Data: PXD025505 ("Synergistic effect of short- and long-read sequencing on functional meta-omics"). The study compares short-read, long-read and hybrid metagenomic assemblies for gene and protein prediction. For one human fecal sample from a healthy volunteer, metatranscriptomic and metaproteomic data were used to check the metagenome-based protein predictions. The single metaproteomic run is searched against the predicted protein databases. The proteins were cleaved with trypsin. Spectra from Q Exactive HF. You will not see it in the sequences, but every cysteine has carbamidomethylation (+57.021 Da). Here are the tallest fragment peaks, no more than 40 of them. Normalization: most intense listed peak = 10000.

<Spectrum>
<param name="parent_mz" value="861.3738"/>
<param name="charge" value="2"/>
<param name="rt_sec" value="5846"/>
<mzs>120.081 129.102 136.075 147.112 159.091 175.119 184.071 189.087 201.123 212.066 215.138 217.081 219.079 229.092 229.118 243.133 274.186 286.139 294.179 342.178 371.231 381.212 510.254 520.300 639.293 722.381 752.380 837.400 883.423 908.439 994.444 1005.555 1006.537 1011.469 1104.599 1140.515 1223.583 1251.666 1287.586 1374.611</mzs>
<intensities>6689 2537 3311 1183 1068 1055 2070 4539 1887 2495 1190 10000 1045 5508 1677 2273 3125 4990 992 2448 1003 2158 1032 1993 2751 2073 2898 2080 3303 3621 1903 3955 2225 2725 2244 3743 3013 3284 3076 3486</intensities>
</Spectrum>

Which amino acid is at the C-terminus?
K = lysine.

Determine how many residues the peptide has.
The peptide has 14 residues.

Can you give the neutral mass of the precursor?
Multiplying (m/z − 1.00728) by 2 gives a neutral mass of 1720.733 Da.

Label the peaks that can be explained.
147.112 (y(1)) | 294.179 (y(2)) | 381.212 (y(3)) | 510.254 (y(4)) | 639.293 (y(5)) | 752.380 (y(6)) | 883.423 (y(7)) | 1011.469 (y(8)) | 1140.515 (y(9)) | 1287.586 (y(10)) | 1374.611 (y(11)) | 217.081 (b(2)) | 129.102 (y(1)-H2O) | 994.444 (y(8)-NH3) | 189.087 (a(2)) | 215.138 (internal LE-CO) | 219.079 (internal MS) | 243.133 (internal LE) | 120.081 (immonium F)

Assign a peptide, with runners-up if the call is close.
SEMSFEQMLEESFK
Confidence in the match: confident, 99%
Alternative assignments: none

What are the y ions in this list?
y1, y2, y3, y4, y5, y6, y7, y8, y9, y10 and y11.